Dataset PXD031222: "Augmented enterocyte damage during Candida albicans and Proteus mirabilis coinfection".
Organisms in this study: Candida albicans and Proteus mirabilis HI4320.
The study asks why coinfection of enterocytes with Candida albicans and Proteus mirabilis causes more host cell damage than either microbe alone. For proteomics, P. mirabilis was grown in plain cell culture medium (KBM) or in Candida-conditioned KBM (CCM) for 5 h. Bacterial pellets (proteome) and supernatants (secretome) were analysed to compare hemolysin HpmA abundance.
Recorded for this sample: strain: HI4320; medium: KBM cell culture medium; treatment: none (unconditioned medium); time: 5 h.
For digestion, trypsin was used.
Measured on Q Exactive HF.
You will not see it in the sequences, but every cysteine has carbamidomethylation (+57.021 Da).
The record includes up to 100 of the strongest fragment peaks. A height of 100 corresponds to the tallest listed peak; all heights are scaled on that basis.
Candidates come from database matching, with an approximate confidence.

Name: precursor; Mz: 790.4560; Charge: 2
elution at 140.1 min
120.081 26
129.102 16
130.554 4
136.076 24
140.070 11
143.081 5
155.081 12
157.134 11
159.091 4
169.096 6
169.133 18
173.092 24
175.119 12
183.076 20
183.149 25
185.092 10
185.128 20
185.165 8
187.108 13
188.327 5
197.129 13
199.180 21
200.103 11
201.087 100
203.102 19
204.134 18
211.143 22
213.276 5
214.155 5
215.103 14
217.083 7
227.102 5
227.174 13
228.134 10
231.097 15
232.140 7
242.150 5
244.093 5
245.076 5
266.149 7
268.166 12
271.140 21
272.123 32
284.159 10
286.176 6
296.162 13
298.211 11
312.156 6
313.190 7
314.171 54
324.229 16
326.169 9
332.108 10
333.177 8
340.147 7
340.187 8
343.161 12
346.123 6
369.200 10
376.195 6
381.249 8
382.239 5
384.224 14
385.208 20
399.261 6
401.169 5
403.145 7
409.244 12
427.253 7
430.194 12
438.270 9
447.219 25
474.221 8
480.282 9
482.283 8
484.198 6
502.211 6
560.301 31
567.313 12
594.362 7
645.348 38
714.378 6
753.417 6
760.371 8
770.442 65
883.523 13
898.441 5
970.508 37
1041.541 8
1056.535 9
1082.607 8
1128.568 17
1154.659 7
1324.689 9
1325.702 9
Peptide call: EAIIAAQLPILNEGK (0.99)
Modifications: none | Bonds covered: 9 of 14 | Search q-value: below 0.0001 | Protein match: Probable septum site-determining protein MinC (minC, B4EVV7) | Location: 89-103 | Protein's organism: Proteus mirabilis | Order not fixed by the main ion series: E1-A2, A5-Q7, P9-I10, G14-K15
Peak assignments: 129.102 [y1-H2O+]; 173.092 [a2+]; 183.076 [b2-H2O+]; 187.108 [y2-NH3+]; 201.087 [b2+]; 204.134 [y2+]; 271.140 [internal AAQ]; 286.176 [a3+]; 296.162 [b3-H2O+]; 298.211 [internal AII]; 314.171 [b3+]; 324.229 [internal LPI]; 333.177 [y3+]; 384.224 [internal IAAQ]; 399.261 [a4+]; 409.244 [b4-H2O+]; 427.253 [b4+]; 430.194 [y4-NH3+]; 438.270 [internal PILN]; 447.219 [y4+]; 480.282 [b5-H2O+]; 560.301 [y5+]; 567.313 [internal PILNE]; 753.417 [y7-NH3+]; 770.442 [y7+]; 883.523 [y8+]
Likely interfering peptide: TEDGVLVDESPVSAPLDYLHGR, 3+, precursor 790.39. Ions: 175.119 [y1+]; 231.097 [b2+]; 232.140 [y2+]; 346.123 [b3+]; 369.200 [y3+]; 403.145 [b4+]; 482.283 [y4+]; 502.211 [b5+]; 645.348 [y5+]; 760.371 [y6+]; 970.508 [y8+]; 1041.541 [y9+]